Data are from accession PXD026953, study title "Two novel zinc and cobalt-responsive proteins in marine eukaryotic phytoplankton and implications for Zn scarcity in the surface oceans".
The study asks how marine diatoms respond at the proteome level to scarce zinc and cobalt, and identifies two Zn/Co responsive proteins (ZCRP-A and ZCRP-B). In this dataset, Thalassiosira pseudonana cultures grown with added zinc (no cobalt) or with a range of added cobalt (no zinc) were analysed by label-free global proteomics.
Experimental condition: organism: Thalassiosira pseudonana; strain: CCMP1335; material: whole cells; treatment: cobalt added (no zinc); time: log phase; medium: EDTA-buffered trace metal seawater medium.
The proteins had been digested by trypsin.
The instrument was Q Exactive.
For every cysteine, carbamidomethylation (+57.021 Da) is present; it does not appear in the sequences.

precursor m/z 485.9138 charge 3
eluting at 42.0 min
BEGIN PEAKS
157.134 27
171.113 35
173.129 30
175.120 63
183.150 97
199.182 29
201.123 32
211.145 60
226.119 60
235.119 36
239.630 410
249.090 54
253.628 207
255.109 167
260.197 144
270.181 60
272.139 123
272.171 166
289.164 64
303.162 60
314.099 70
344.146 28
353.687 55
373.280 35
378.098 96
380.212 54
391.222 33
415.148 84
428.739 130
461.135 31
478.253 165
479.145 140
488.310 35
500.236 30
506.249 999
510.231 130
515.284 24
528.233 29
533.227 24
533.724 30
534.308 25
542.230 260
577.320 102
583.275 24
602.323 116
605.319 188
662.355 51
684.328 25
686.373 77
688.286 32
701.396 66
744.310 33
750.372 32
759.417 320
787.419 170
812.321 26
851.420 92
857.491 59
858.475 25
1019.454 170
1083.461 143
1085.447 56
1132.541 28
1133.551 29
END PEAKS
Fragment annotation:
ion	m/z
y2	260.197
y3	373.280
y4	488.310
y6	750.372
y7	851.420
b2	272.139
b4	506.249
b4^2	253.628
b5	605.319
b5^2	303.162
b6^2	353.687
b9	1083.461
b9^2	542.230
y6-64	686.373
y7-64	787.419
b2-17	255.109
b9-64	1019.454
b9-18^2	533.227
b10-64	1132.541
a4	478.253
a5	577.320
int VT-28	173.129
int VT	201.123
int PH	235.119
int TM[Oxidation]	249.090
int DDI	344.146
int M[Oxidation]DD	378.098
int RPH	391.222
int TM[Oxidation]DD	479.145
b9-18^2 M+1	533.724
b10-64 M+1	1133.551
Plausible peptides:
#1 DRPHVTM[Oxidation]DDIIK (99%)
Precursor error: +0.6 ppm; Intensity explained: 60%; Precursor neutral mass: 1454.720 Da